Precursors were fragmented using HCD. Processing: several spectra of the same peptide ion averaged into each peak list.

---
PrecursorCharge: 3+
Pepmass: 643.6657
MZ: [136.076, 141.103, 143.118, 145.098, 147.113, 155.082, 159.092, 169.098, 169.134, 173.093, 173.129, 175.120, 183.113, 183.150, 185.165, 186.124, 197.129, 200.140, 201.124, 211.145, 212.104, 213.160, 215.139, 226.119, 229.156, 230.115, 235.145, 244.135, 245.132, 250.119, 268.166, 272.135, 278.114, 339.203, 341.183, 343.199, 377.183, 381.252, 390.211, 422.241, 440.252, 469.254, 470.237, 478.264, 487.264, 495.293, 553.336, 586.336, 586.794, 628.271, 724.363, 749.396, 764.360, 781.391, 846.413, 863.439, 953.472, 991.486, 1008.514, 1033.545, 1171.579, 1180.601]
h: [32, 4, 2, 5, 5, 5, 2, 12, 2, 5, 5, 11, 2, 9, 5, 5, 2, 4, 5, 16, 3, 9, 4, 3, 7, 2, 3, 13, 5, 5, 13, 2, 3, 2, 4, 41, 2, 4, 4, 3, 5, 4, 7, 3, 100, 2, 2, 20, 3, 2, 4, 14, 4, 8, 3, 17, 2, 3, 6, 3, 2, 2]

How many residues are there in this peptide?
18 amino acid residues.

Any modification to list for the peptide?
Negative.

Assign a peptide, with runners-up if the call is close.
ATPAVINNDGLNYVPTNR
How sure: firm, 99%

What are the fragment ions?
imm Y at 136.076, internal PA-CO at 141.103, a2+ at 145.098, b2-H2O+ at 155.082, internal PA at 169.098, internal VP-CO at 169.134, b2+ at 173.093, y1+ at 175.120, internal VI-CO at 185.165, internal VP at 197.129, internal VI at 213.160, y4++ at 244.135, internal NY-CO at 250.119, internal PAV at 268.166, y2-NH3+ at 272.135, internal NY at 278.114, b4+ at 341.183, internal NYV at 377.183, internal PAVI at 381.252, y3+ at 390.211, b5-H2O+ at 422.241, b5+ at 440.252, y4-H2O+ at 469.254, y4-NH3+ at 470.237, y4+ at 487.264, internal PAVIN at 495.293, b6+ at 553.336, y5+ at 586.336, y6+ at 749.396, y7-NH3+ at 846.413, y7+ at 863.439, b10+ at 953.472, y9+ at 1033.545, b12+ at 1180.601